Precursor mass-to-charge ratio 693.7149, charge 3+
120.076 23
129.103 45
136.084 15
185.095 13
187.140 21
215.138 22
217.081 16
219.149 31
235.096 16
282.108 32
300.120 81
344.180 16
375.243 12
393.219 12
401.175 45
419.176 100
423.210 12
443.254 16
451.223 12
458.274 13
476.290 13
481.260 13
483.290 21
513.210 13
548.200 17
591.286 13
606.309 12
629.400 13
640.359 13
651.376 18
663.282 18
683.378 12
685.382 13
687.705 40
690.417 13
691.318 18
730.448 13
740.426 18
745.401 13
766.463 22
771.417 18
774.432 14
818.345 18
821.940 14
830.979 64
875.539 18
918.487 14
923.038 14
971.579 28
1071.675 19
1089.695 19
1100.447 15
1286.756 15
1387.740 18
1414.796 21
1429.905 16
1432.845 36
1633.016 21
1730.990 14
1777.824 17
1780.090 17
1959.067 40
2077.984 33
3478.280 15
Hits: {"FVKTLTGKTITLEVEPSDT": "99%"}
Monoisotopic mass: 2078.1147 Da
Error: +3.9 ppm
Share of listed intensity explained: 54%
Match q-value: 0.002
Order not shown by the fragments: F1-K3, L5-T6, G7-K8, T9-I10, T11-E13, P16-S17, D18-T19
Ions assigned: 120.08 (a(1)), 185.10 (int. PS), 215.14 (int. TL), 217.08 (y(2)-H2O), 219.15 (a(2)), 235.10 (y(2)), 282.11 (int. PSD-H2O), 300.12 (int. PSD), 344.18 (int. TLE), 375.24 (b(3)), 401.18 (y(4)-H2O), 419.18 (y(4)), 443.25 (int. TLEV), 458.27 (b(4)-H2O), 476.29 (b(4)), 548.20 (y(5)), 687.71 (precursor-H2O³⁺), 690.42 (b(6)), 766.46 (b(14)²⁺), 830.98 (b(15)²⁺), 875.54 (b(8)), 923.04 (b(17)²⁺), 1071.68 (b(10)-H2O), 1089.70 (b(10)), 1286.76 (b(12)-NH3), 1414.80 (b(13)-H2O), 1432.85 (b(13))

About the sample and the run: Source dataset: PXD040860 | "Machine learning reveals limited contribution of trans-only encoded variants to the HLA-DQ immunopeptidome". Derived from Homo sapiens. Conditions of this sample: run type: fraction series; strain: IHW09093; material: HLA-homozygous B lymphoblastoid cells; medium: RPMI with 15% fetal bovine serum and sodium pyruvate; extract: HLA-DQ-bound peptides (SPVL3 antibody affinity eluate); fraction: RP-HPLC fraction 22. Was there a digestion step? No, the peptides were measured without protease treatment. Instrument = TripleTOF 5600.